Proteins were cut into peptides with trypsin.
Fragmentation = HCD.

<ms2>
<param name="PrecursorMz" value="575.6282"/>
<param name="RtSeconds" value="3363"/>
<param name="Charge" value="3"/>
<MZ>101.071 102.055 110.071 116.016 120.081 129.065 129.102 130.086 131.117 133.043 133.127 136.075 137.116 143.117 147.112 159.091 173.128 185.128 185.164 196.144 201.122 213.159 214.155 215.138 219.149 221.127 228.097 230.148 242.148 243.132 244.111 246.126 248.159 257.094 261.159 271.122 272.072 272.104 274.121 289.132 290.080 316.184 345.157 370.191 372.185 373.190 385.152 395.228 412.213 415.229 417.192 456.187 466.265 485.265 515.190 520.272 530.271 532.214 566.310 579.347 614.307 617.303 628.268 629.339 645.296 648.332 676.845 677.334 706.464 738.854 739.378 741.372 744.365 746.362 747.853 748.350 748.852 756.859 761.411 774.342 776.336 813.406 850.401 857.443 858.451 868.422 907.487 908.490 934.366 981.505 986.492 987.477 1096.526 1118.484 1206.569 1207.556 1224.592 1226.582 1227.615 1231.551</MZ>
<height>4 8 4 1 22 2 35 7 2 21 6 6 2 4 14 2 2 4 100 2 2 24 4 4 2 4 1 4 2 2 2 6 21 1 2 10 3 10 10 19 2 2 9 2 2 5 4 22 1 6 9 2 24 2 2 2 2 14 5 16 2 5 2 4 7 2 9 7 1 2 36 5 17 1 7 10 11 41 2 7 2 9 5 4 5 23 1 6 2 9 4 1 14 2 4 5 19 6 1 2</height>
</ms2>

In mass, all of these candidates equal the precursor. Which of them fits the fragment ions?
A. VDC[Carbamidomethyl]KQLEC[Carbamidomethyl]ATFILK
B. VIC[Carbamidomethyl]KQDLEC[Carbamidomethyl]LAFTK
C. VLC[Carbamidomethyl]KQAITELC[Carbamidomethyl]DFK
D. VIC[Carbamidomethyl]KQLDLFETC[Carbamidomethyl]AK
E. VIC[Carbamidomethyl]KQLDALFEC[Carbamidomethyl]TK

Answer: B

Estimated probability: 0.99
Fragment assignments: [(147.11, "y1+"), (248.16, "y2+"), (395.23, "y3+"), (466.27, "y4+"), (579.35, "y5+"), (739.38, "y6+"), (370.19, "y6++"), (868.42, "y7+"), (981.51, "y8+"), (1096.53, "y9+"), (1224.59, "y10+"), (676.85, "y11++"), (756.86, "y12++"), (813.41, "y13++"), (213.16, "b2+"), (373.19, "b3+"), (629.34, "b5+"), (744.37, "b6+"), (857.44, "b7+"), (986.49, "b8+"), (129.10, "y1-H2O+"), (130.09, "y1-NH3+"), (230.15, "y2-H2O+"), (850.40, "y7-H2O+"), (1206.57, "y10-H2O+"), (1207.56, "y10-NH3+"), (747.85, "y12-H2O++"), (748.35, "y12-NH3++"), (185.16, "a2+"), (185.13, "internal-LA"), (215.14, "internal-LE-CO"), (243.13, "internal-LE"), (246.13, "internal-IC[Carbamidomethyl]-CO"), (274.12, "internal-IC[Carbamidomethyl]"), (289.13, "internal-C[Carbamidomethyl]K"), (290.08, "internal-EC[Carbamidomethyl]"), (345.16, "internal-C[Carbamidomethyl]LA"), (372.19, "internal-KQD"), (417.19, "internal-C[Carbamidomethyl]KQ"), (530.27, "internal-IC[Carbamidomethyl]KQ"), (532.21, "internal-C[Carbamidomethyl]KQD"), (101.07, "Q immonium"), (102.06, "E immonium"), (120.08, "F immonium"), (133.04, "C(cam) immonium"), (748.85, "y12-NH3++ M+1")]